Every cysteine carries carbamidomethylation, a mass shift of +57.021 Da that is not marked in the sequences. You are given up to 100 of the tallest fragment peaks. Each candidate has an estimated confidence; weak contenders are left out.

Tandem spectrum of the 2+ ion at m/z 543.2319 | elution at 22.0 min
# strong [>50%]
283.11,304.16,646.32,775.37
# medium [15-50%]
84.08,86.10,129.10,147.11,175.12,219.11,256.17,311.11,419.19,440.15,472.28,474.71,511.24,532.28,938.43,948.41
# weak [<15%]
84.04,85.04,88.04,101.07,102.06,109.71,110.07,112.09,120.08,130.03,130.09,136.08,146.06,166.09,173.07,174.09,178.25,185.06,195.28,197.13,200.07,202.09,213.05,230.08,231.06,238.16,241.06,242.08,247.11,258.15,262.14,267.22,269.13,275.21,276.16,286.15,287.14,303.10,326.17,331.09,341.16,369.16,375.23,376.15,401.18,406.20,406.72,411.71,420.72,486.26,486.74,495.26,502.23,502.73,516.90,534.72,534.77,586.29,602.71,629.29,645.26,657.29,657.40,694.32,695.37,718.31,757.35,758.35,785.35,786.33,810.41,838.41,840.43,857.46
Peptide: M(ox)YENIDER
Certainty: 99%
PTMs: oxidation on M1
Formula: C44H68N12O18S
Calculated mass: 1084.4495 Da
Mass error: -0.3 ppm
Neutral mass: 1084.449 Da
Assignments:
84.04 Imm-E-H2O
86.10 Imm-L/I
88.04 Imm-D
102.06 Imm-E
112.09 Imm-R-NH3
136.08 Imm-Y
175.12 y1
247.11 b2-CH4SO
283.11 a2
286.15 y2-H2O
287.14 y2-NH3
304.16 y2
311.11 b2
376.15 b3-CH4SO
401.18 y3-H2O
419.19 y3
440.15 b3
511.24 p-CH4SO++
532.28 y4
534.72 p-NH3++
629.29 y5-NH3
646.32 y5
718.31 b6-CH4SO
757.35 y6-H2O
775.37 y6
938.43 y7

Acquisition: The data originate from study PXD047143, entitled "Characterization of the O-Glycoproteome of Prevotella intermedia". Sample species: Prevotella intermedia ATCC 25611 = DSM 20706. Recorded for this sample: strain: ATCC 25611. Digested with trypsin. MS instrument: Orbitrap Fusion Lumos.